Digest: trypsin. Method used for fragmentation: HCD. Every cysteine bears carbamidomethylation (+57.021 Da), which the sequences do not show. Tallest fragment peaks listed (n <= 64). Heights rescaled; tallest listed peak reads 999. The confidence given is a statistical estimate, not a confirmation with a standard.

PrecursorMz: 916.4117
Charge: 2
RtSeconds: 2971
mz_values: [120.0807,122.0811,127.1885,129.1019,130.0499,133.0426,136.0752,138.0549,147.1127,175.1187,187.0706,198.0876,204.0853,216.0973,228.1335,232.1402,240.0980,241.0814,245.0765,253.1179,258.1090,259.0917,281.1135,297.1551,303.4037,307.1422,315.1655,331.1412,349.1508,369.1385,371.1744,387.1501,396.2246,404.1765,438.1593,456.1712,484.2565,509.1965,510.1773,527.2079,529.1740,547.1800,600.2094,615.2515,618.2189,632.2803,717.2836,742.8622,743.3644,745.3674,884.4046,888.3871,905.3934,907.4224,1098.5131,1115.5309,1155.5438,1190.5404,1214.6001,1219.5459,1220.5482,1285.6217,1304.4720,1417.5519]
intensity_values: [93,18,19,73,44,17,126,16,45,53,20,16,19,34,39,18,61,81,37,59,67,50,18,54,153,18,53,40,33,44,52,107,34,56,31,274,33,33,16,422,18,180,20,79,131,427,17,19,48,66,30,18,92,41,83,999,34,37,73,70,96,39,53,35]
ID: (ac)-SEQCAVPLCLPNNCK
Confidence: very strong
Alternatives: nothing close
Chemical formula: C74H122N22O26S3
Monoisotopic mass: 1830.8063 Da
Share of listed intensity explained: 56%
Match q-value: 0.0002
Precursor neutral mass: 1830.809 Da
What each peak is: 129.10 y1-18; 130.05 b1; 133.04 imm(C(cam)); 147.11 y1; 240.10 internal EQ-18; 241.08 b2-18; 258.11 internal EQ; 259.09 b2; 307.14 y2; 331.14 internal CAV; 369.14 b3-18; 371.17 internal PLC; 387.15 b3; 484.26 internal PLCL; 529.17 b4-18; 547.18 b4; 600.21 b5-18; 615.25 y5-17; 618.22 b5; 632.28 y5; 717.28 b6; 745.37 y6; 905.39 y7; 1098.51 y9-17; 1115.53 y9; 1214.60 y10